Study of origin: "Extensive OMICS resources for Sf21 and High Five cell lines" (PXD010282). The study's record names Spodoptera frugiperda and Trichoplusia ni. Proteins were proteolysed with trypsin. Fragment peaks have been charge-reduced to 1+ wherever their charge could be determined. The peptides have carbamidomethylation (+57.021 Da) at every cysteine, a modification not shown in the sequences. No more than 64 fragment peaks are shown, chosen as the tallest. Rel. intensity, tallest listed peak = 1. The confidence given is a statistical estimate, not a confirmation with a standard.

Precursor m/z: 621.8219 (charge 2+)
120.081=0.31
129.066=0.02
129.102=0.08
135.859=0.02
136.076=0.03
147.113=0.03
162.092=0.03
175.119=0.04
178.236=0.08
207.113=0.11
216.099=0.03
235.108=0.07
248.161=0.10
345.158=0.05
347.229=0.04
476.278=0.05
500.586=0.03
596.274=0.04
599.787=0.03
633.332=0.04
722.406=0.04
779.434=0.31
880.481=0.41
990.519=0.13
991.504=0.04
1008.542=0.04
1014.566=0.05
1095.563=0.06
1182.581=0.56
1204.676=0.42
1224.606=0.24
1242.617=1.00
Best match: FSQTGVFEVTK
Confidence: 0.99
Elemental formula: C57H87N13O18 | Precursor error: +0.0 ppm | Backbone bonds with an ion: 9 of 10 | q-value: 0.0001 | Precursor neutral mass: 1241.629 Da | Residues the ladder does not order: V6-F7
Explained peaks:
imm F	120.081
y1-H2O	129.102
y1	147.113
a2	207.113
b2	235.108
y2	248.161
b3-H2O	345.158
y3	347.229
y4	476.278
y6	722.406
y7	779.434
y8	880.481
y9-H2O	990.519
y9-NH3	991.504
y9	1008.542
y10	1095.563